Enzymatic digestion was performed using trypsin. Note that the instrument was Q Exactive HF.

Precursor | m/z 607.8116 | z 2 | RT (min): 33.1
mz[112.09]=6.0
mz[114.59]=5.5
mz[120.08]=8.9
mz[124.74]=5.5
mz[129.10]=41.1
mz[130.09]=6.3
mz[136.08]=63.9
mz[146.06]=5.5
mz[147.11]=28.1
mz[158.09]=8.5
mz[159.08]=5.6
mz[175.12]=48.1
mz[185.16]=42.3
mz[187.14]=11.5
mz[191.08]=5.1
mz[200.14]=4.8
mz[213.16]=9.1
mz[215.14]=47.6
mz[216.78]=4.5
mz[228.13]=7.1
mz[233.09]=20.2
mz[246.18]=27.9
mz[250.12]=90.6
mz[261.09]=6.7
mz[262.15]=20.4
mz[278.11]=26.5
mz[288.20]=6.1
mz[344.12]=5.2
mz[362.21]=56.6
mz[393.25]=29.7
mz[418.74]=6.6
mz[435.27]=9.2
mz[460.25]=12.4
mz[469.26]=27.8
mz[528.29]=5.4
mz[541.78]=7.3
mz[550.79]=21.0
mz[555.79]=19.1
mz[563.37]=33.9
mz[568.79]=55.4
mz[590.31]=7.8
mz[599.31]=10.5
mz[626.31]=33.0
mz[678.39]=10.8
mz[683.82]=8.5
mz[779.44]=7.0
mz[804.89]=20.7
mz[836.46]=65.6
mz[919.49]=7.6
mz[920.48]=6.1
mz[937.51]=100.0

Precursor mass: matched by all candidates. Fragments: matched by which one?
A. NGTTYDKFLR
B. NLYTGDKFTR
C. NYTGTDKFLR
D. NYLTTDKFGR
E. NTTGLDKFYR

Best fit: C

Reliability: 99%
Labelled peaks:
ion	m/z
y1	175.12
y2	288.20
y3	435.27
y4	563.37
y5	678.39
y6	779.44
y7	836.46
y7(2+)	418.74
y8	937.51
y8(2+)	469.26
y9(2+)	550.79
b2	278.11
y1-NH3	158.09
y8-H2O	919.49
y8-NH3	920.48
y8-H2O(2+)	460.25
y9-H2O(2+)	541.78
b2-NH3	261.09
a2	250.12
TG internal	159.08
Imm-R-NH3	112.09
Imm-F	120.08
Imm-Y	136.08